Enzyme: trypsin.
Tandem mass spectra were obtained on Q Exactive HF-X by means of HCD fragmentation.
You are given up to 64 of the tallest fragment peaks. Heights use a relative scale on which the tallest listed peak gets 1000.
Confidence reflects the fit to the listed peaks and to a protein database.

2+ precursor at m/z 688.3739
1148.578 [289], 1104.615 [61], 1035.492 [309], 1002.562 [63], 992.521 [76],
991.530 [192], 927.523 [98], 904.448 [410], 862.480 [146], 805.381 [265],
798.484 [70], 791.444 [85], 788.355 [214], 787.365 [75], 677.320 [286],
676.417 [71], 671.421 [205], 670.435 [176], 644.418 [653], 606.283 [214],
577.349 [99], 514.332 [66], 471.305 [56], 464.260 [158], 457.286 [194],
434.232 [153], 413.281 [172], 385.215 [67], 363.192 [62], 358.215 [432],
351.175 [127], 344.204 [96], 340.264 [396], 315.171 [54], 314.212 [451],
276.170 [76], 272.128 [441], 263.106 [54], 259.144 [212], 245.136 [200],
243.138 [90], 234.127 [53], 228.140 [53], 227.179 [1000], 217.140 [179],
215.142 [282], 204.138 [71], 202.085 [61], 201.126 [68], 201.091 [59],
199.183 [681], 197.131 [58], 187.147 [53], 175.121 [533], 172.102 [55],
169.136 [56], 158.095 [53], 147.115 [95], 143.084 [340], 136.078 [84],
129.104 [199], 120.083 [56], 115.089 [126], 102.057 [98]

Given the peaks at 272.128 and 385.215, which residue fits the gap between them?
The spacing of 113.087 matches leucine or isoleucine (L/I), whose residue mass is 113.084.

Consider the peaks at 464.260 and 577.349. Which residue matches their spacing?
Between the peaks lies a gap of 113.089, matching leucine or isoleucine (L/I), for which the residue mass is 113.084.

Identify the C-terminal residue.
Lysine (K)

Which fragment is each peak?
147.115: y1, 204.138: y2, 351.175: y3, 464.260: y4, 577.349: y5, 676.417: y6, 791.444: y7, 862.480: y8, 991.530: y9, 1104.615: y10, 143.084: b2, 272.128: b3, 385.215: b4, 129.104: y1-H2O, 798.484: y8-CH4SO, 927.523: y9-CH4SO, 115.089: a2, 102.057: imm. E

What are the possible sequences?
* AAEIEADVILM[Oxidation]GK (99%)
Likely interfering peptide: ILLMVQAGDATDK [z=2] - 227.179: b2, 340.264: b3, 363.192: y3, 434.232: y4, 471.305: b4, 606.283: y6, 677.320: y7, 805.381: y8, 904.448: y9, 1035.492: y10, 1148.578: y11